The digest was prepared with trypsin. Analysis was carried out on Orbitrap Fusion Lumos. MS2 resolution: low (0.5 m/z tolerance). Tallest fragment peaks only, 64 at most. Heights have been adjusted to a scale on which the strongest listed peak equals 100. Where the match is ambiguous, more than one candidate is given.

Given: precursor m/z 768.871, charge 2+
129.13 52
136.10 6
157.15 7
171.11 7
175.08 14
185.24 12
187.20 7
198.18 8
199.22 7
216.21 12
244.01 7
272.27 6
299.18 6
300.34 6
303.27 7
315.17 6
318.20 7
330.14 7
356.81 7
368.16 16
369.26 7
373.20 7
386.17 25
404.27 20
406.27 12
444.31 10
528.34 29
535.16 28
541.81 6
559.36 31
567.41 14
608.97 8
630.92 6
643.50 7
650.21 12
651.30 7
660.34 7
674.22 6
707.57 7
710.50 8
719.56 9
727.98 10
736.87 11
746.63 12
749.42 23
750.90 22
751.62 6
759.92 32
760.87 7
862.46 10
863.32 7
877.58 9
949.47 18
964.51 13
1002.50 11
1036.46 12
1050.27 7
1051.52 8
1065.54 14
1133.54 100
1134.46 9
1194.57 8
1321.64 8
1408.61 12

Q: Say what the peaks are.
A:
175.08: y1
406.27: y3
535.16: y4
650.21: y5
749.42: y6
862.46: y7
949.47: y8
1036.46: y9
1133.54: y10
567.41: y10(2+)
1321.64: y12
1408.61: y13
216.21: b2
303.27: b3
404.27: b4
444.31: b9(2+)
1002.50: b10
157.15: y1-18
318.20: y2-17
608.97: y11-18(2+)
198.18: b2-18
386.17: b4-18
759.92: prec-18(2+)
1134.46: y10 13C

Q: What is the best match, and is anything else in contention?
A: KSSTPSSIVDEAC[Carbamidomethyl]R
Match probability: 99%

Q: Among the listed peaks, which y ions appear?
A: y1, y3, y4, y5, y6, y7, y8, y9, y10, y12 and y13.

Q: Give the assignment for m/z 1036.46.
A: What appears at m/z 1036.46 is y9, namely the last 9 residues (SSIVDEACR), charge 1+.

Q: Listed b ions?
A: b2, b3, b4, b9 and b10.

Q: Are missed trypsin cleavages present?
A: Count: 1. Location: after K1.